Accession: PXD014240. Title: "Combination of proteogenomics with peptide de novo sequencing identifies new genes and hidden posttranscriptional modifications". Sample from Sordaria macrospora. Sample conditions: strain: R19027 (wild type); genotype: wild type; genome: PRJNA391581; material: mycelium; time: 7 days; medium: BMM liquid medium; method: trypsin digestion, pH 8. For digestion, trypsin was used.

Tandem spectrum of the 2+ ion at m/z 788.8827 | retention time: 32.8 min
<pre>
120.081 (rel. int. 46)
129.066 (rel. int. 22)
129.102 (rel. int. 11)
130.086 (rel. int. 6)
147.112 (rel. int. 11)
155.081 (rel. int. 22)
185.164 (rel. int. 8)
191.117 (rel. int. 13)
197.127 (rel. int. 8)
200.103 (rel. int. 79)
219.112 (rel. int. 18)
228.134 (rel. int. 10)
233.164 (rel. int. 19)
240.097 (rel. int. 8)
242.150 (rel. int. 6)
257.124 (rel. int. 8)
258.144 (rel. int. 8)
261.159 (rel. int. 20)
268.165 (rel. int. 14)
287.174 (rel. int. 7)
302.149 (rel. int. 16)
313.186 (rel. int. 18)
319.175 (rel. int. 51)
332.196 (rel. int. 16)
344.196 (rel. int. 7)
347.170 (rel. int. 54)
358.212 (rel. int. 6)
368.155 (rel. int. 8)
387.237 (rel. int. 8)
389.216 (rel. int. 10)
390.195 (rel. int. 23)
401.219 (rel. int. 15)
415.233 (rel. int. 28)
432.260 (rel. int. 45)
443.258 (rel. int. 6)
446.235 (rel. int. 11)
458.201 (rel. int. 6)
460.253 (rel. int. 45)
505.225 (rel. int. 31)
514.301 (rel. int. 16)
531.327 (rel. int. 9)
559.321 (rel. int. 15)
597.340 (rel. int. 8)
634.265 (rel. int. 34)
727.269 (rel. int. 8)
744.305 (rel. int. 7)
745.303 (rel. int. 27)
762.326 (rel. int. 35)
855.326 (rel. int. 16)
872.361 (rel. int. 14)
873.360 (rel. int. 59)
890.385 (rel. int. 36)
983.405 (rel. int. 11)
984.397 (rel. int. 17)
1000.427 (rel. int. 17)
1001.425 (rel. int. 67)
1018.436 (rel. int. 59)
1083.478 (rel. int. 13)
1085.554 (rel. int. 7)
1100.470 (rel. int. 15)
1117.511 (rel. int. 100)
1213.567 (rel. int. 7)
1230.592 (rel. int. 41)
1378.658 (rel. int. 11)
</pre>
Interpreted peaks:
m/z 120.081: Imm-F
m/z 129.066: b_2
m/z 129.102: y_1-H2O
m/z 130.086: y_1-NH3
m/z 147.112: y_1
m/z 191.117: internal-AF-CO
m/z 200.103: b_3
m/z 219.112: internal-AF
m/z 228.134: internal-VQ
m/z 233.164: internal-FL-CO
m/z 257.124: internal-QQ
m/z 258.144: y_2-H2O
m/z 261.159: internal-FL
m/z 319.175: a_4
m/z 332.196: internal-AFL
m/z 347.170: b_4
m/z 390.195: y_3
m/z 432.260: a_5
m/z 460.253: b_5
m/z 505.225: y_4
m/z 531.327: a_6
m/z 559.321: b_6
m/z 634.265: y_5
m/z 744.305: y_6-H2O
m/z 745.303: y_6-NH3
m/z 762.326: y_6
m/z 872.361: y_7-H2O
m/z 873.360: y_7-NH3
m/z 890.385: y_7
m/z 1000.427: y_8-H2O
m/z 1001.425: y_8-NH3
m/z 1018.436: y_8
m/z 1100.470: y_9-NH3
m/z 1117.511: y_9
m/z 1213.567: y_10-NH3
m/z 1230.592: y_10
Suggested sequence: GAAFLVQQQEDNEK
Estimated probability: 0.99
Competing matches: none close
Modified residues: none
Monoisotopic mass: 1575.7529 Da
Precursor mass error: -1.3 ppm
Intensity explained: 77%
Bonds covered: 11 of 13
Organism: Sordaria macrospora
Residues whose order the peaks leave open: G1-A2, N12-E13